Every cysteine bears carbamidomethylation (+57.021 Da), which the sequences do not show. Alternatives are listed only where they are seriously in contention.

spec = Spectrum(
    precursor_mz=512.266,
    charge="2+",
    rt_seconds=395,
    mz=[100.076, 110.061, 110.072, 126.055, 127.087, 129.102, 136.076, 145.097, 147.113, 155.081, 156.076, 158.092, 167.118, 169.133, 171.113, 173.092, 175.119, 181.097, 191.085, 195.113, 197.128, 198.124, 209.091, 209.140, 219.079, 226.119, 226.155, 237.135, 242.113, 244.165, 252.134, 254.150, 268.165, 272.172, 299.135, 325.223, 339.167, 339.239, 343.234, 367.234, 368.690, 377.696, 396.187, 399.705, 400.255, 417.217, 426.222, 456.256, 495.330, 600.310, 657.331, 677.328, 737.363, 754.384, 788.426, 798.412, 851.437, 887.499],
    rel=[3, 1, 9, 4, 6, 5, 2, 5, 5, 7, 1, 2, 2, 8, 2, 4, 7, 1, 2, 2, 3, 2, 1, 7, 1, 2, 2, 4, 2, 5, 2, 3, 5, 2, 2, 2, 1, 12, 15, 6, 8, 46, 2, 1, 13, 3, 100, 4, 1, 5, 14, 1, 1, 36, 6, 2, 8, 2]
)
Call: ATPPGSGPPSR
Confidence: 99%
Formula: C43H70N14O15
Intensity explained: 64%
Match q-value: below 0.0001
Taxon: Chlamydomonas reinhardtii
Precursor neutral mass: 1022.517 Da
Matched peaks: {"y1": 175.119, "y4": 456.256, "y6": 600.310, "y7": 657.331, "y8": 754.384, "y8^2": 377.696, "y9": 851.437, "y9^2": 426.222, "b2": 173.092, "y1-NH3": 158.092, "y8-NH3": 737.363, "y8-H2O^2": 368.690, "y9-H2O^2": 417.217, "b2-H2O": 155.081, "b3-H2O": 252.134, "a2": 145.097, "int(PP-CO)": 167.118, "int(PP)": 195.113, "int(PGS)": 242.113, "int(PGSG)": 299.135, "int(PPGS)": 339.167, "int(PPGSG)": 396.187}

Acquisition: Taxon: Chlamydomonas reinhardtii. Experimental condition: strain: 21gr (CC-1690, mt+); genotype: wild type; material: cilia. The peptides come from proteins digested with trypsin. The measurements used Q Exactive HF as the mass spectrometer and HCD for fragmentation.